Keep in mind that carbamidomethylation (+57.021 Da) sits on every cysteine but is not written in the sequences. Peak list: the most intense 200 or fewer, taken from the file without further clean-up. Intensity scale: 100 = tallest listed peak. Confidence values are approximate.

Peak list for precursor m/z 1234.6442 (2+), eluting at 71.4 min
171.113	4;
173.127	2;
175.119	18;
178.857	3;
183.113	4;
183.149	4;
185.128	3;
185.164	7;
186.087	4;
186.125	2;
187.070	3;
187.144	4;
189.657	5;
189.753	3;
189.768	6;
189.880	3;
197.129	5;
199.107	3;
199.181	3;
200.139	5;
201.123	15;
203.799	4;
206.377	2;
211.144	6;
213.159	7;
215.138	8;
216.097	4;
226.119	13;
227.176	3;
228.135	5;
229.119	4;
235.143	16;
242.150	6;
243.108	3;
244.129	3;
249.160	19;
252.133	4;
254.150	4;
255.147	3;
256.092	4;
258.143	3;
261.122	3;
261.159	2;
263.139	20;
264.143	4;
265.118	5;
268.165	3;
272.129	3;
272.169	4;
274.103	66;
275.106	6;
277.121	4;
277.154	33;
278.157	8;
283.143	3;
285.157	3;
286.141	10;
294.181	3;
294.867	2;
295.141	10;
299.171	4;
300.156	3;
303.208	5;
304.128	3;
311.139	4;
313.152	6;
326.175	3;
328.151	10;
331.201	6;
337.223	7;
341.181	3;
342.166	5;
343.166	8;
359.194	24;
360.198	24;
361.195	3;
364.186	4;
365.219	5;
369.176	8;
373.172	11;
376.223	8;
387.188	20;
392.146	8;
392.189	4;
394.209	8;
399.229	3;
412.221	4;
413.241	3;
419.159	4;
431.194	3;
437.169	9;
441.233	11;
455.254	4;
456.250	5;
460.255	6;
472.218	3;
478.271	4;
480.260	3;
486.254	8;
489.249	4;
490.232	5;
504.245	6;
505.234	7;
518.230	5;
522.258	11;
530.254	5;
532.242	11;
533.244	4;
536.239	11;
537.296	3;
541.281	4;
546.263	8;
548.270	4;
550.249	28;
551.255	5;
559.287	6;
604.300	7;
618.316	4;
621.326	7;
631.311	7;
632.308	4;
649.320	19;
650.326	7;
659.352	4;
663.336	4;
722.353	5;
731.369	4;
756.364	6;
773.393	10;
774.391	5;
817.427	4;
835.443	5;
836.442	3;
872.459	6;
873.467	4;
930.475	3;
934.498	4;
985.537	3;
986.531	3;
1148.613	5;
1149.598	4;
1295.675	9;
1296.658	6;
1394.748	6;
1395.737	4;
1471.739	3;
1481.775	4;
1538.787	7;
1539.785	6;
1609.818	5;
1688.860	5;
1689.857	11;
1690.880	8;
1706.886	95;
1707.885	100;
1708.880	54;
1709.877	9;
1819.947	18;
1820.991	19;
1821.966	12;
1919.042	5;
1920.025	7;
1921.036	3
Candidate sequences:
- TGDIYVIPAGSVFYLVNIGEGQR: 99%
Modifications: none; Formula: C113H174N28O34; Calculated monoisotopic mass: 2467.2747 Da; Precursor mass error: -0.4 ppm; Bond coverage: 18 of 22; Order taken from the database: T1-D3, E20-Q22
Peak assignments:
1707.885	y16 13C
1706.886	y16
274.103	b3
1708.880	y16 13C2
277.154	IY internal
550.249	b5
359.194	a4
387.188	b4
263.139	YV internal
649.320	b6
249.160	IY-28 internal
175.119	y1
235.143	YV-28 internal
201.123	DI-28 internal
226.119	PAG internal
532.242	b5-18
1689.857	y16-17
522.258	a5
286.141	GDI internal
773.393	y7
1295.675	y11
1709.877	y16 13C3
376.223	IYV internal
369.176	b4-18
278.157	IY internal 13C
546.263	y5
650.326	b6 13C
185.164	VI-28 internal
1538.787	y14
621.326	a6
631.311	b6-18
213.159	VI internal
313.152	PAGS internal
211.144	IP internal
275.106	b3 13C
872.459	y8
1539.785	y14 13C
559.287	PAGSVF internal
1394.748	y12
756.364	y7-17
551.255	b5 13C
1148.613	y10
228.135	NI internal
1919.042	y18
200.139	NI-28 internal
1688.860	y16-18
1609.818	y15
774.391	y7 13C
229.119	DI internal
311.139	FY internal
186.087	GQ internal
873.467	y8 13C
256.092	b3-18
183.149	IP-28 internal
171.113	IG internal
264.143	YV internal 13C
659.352	y6
412.221	PAGSV internal
489.249	y4
1481.775	y13
216.097	AGS internal
533.244	b5-18 13C
985.537	y9
285.157	NIG internal
283.143	FY-28 internal
244.129	GSV internal
472.218	y4-17
187.070	GE internal
300.156	IGE internal

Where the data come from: Digestion of the proteins employed trypsin. Precursor fragmentation: HCD.